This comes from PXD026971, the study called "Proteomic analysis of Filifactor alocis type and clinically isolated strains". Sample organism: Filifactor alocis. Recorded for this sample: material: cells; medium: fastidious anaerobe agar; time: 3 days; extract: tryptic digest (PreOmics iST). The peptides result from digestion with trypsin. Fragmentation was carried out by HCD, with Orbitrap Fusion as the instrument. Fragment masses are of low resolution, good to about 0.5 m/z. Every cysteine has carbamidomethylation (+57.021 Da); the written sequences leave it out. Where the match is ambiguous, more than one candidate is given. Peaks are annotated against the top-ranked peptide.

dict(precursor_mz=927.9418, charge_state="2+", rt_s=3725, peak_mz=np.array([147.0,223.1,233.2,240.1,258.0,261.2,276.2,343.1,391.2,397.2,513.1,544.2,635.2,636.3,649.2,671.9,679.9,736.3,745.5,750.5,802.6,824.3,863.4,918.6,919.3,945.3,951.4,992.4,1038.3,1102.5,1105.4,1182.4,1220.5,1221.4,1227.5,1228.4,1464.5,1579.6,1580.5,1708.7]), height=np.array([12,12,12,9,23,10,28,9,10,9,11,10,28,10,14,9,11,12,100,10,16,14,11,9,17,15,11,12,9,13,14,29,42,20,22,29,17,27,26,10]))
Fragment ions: {"y1": 147.0, "a2": 223.1, "y2-H2O": 258.0, "y2": 276.2, "y3": 391.2, "b5": 635.2, "b5 isotope": 636.3, "y5": 649.2, "y11-H2O 2+": 679.9, "y12-H2O 2+": 736.3, "y12 2+": 745.5, "y7": 863.4, "b8": 992.4, "b9 or y9-H2O": 1105.4, "y10": 1220.5, "y10 isotope": 1221.4, "b12": 1464.5, "b13": 1579.6, "b13 isotope": 1580.5, "b14": 1708.7}
Proposed peptide: SYDIRPPYLTEEDEK
Confidence: confident
Elemental formula: C82H123N19O30
Mass error: +0.4 ppm
Intensity explained: 62%
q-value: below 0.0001
Source protein: 2,3-bisphosphoglycerate-dependent phosphoglycerate mutase (gpmA, D6GTZ2)
Residues: 117-131
Taxon: Filifactor alocis